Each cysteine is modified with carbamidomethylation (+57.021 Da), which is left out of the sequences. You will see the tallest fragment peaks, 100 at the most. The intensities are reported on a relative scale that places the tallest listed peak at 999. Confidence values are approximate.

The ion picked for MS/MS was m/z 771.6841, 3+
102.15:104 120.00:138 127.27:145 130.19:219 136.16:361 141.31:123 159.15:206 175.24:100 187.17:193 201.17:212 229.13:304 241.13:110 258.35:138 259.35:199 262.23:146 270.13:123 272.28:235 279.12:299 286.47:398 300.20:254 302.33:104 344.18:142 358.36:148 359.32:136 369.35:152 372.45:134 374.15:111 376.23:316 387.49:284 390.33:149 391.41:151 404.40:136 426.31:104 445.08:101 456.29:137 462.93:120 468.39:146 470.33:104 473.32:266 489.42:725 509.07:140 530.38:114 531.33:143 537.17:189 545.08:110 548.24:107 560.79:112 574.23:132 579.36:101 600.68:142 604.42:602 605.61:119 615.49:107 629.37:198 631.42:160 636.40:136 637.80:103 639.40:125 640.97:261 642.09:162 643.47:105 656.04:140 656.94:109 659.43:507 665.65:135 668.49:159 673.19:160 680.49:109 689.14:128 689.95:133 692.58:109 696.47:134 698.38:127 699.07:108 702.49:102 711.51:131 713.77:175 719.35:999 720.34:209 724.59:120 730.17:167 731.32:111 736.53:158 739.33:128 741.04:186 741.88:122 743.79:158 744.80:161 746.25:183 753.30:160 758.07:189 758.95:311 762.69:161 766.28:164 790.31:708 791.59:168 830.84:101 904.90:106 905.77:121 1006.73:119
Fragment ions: y(1) 175.24, y(2) 262.23, y(3) 376.23, y(4) 489.42, y(5) 604.42, y(6) 719.35, y(7) 790.31, b(2) 286.47, b(5) 531.33, b(6) 659.43, b(4)-H2O 456.29, immonium Y 136.16, immonium W 159.15, y(5) 13C 605.61, y(6) 13C 720.34
Putative peptide: VWTSGQVEEYDLDADDINSR isolated at M+1 (0.90)
Elemental formula: C98H146N26O39
Calculated monoisotopic mass: 2311.0240 Da
Intensity explained: 31%
Bond coverage: 10 of 19
Observed mass: 2312.030 Da (M+1 peak)
Stretches of unproven order: V1-W2, T3-G5, V7-D13

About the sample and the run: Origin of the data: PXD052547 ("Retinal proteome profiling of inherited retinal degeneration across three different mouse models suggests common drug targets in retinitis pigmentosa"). The sample material stems from Mus musculus. The sample: material: retina; genotype: RhoP23H/WT heterozygous; health: retinitis pigmentosa model (autosomal dominant). Peptides were generated by digestion with trypsin. MS2 spectra: HCD, acquired on Orbitrap Fusion Lumos. Low-resolution MS/MS; allow 0.5 m/z on fragment masses.